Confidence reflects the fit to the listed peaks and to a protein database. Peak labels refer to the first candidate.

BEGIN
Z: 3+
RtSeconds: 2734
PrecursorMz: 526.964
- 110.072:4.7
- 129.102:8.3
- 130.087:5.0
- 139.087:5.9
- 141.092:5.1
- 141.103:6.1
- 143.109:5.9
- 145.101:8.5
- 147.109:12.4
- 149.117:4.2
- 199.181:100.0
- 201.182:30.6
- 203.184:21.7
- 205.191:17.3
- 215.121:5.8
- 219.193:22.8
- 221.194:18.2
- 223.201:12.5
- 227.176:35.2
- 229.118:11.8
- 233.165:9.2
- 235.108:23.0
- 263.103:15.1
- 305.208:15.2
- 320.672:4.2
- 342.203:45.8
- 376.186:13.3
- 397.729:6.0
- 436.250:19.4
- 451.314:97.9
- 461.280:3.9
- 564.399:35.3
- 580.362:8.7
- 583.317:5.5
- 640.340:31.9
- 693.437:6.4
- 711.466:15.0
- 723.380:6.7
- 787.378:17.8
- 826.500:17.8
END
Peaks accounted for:
mz,ion
451.314,y1
580.362,y2
693.437,y3
436.250,b1
583.317,b2
640.340,b3
787.378,b4
723.380,b4-64
342.203,int(VLE)
305.208,cleaved tag
What it could be:
  (+304.21)-MFGM(+15.99)VLEK(+304.21) (0.99)
Mods: an iTRAQ 8-plex tag on the N-terminus, oxidation on M4 and an iTRAQ 8-plex tag on K8 | Formula: C57[13C]14H119N15[15N]2O18S2 | Monoisotopic mass: 1577.8771 Da | Intensity explained: 34% | Bond coverage: 7 of 7 | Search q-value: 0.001 | Order not fixed by the main ion series: none

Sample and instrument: Species: Capra hircus. Experimental condition: strain: Anhui white goat; material: ovary; itraq mix: prepubertal and pubertal ovaries. Digestion protease: trypsin. The instrument in this experiment was Q Exactive HF.